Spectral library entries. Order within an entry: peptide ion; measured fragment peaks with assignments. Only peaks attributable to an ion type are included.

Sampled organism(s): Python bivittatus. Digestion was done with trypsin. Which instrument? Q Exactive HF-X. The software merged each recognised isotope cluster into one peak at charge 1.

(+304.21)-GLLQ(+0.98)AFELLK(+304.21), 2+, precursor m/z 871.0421
120.081	43	immonium F
305.214	27	cleaved tag
362.236	23	b1
451.320	100	y1
475.320	38	b2
564.404	38	y2
588.405	34	b3
677.488	32	y3
717.447	53	b4
788.483	49	b5
806.530	21	y4
935.549	11	b6
1024.635	28	y6
1064.594	74	b7
1177.679	51	b8
Reliability: almost certain, 99%

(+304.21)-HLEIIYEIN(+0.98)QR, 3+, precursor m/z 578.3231
110.072	7	immonium H
112.087	1	immonium R-17
136.076	8	immonium Y
157.108	1	y1-18
158.093	2	y1-17
175.119	10	y1
215.139	4	int(LE-28)
221.640	11	b1^2+
243.134	4	int(LE)
244.093	2	int(N(+0.98)Q)
265.119	3	int(YE-28)
285.167	4	y2-18
286.151	7	y2-17
293.113	3	int(YE)
303.178	90	y2
305.214	5	cleaved tag
356.217	1	int(LEI)
400.194	1	y3-18
401.178	2	y3-17
414.278	7	a1
418.205	9	y3
442.273	49	b1
514.262	1	y4-17
527.362	5	a2
531.289	8	y4
555.357	23	b2
656.405	13	a3
660.331	6	y5
684.400	100	b3
769.489	12	a4
797.484	29	b4
823.394	17	y6
910.568	4	b5
936.479	8	y7
1049.563	3	y8
1178.603	1	y9
Reliability: almost certain, 99%